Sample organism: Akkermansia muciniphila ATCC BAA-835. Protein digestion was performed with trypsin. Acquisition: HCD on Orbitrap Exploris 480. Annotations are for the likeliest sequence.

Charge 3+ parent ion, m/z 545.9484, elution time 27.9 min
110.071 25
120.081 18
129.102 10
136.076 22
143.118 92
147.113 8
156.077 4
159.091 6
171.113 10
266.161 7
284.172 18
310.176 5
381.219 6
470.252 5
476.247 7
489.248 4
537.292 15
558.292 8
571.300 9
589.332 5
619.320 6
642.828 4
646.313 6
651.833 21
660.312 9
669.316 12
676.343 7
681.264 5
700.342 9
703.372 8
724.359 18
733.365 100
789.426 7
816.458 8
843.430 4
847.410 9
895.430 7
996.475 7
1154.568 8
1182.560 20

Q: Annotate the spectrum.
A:
- y1 +K, 147.113
- y2 +H, 284.172
- y3 +W, 470.252
- y4 +T, 571.300
- y5 +E, 700.342
- y6 +F, 847.410
- y10++, 651.833
- y11++ +Y, 733.365
- y11+++, 489.248
- b2 +GI, 171.113
- b6, 676.343
- b7 +I, 789.426
- y1-H2O, 129.102
- y2-H2O, 266.161
- y10-H2O++, 642.828
- y11-H2O++, 724.359
- a2, 143.118
- immonium H, 110.071
- immonium F, 120.081
- immonium Y, 136.076
- immonium W, 159.091

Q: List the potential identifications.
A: GIYGREIFETWHK
Estimated confidence: almost certain, 99%